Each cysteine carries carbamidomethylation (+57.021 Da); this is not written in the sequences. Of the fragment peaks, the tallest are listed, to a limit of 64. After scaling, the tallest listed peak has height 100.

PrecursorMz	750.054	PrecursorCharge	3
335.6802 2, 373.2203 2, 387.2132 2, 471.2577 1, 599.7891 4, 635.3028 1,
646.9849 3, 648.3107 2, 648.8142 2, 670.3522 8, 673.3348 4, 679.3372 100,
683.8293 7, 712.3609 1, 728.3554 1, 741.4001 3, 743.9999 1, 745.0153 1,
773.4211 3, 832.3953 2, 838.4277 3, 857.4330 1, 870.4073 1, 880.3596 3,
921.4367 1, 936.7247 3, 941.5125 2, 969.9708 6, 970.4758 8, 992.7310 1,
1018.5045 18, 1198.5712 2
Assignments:
- y6^2, 335.6802
- y3, 373.2203
- y12^2, 599.7891
- y18^3, 646.9849
- y6, 670.3522
- y19^3, 679.3372
- y20^3, 712.3609
- y14^2, 728.3554
- y7, 741.4001
- b16^2, 838.4277
- y17^2, 921.4367
- y18^2, 969.9708
- y18^2 isotope, 970.4758
- y19^2, 1018.5045
- y12, 1198.5712
Candidate: LVPPEKEEKPSGSEAPAEPTR
Chance of being right: 90%
Intensity explained: 81%
Backbone bonds with an ion: 10 of 20
From protein: Uncharacterized protein (MXAN_3802, Q1D5T9)
Location: 122-142
Protein's organism: Myxococcus xanthus
Observed mass: 2247.140 Da

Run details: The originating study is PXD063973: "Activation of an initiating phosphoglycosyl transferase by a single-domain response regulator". Source species: Myxococcus xanthus DK 1622. Sample details: strain: DK1622 background; material: cells. The protease used was trypsin. Measured on Orbitrap Exploris 480 (HCD).